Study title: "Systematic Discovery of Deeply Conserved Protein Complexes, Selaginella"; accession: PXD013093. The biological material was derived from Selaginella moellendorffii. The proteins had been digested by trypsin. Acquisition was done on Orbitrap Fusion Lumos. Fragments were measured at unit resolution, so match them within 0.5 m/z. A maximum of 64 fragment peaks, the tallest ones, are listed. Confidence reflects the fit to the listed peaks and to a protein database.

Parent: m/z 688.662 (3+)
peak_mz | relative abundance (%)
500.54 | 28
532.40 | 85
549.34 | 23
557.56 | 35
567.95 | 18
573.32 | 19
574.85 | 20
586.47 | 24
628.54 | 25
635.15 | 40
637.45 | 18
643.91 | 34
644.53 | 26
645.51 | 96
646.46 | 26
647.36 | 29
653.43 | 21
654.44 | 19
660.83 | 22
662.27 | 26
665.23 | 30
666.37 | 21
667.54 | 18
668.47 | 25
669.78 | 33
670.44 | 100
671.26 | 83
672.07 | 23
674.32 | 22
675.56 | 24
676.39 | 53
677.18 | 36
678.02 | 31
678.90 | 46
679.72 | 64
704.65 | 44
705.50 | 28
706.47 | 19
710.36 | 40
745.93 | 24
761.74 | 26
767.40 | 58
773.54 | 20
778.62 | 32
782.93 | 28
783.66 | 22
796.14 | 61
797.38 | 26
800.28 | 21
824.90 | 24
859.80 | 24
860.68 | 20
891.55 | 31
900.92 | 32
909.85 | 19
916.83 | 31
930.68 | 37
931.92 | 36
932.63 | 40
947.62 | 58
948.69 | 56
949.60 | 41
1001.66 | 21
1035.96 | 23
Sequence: AEAEVFMQEVGEVLNDAGR
Probability: 90%
Other possibilities: -
Mods: none; Formula: C87H138N24O32S; Calculated monoisotopic mass: 2062.9630 Da; Share of listed intensity explained: 23%; Order not fixed by the main ion series: A1-E2, A3-V5, Q8-V10, G11-V13, N15-R19
Annotated peaks: 500.54 b5, 532.40 y5, 567.95 b10^2, 643.91 y12^2, 645.51 y6, 646.46 y6+i, 647.36 b6, 710.36 b13^2, 778.62 b7, 782.93 y14^2, 930.68 y9, 932.63 y17^2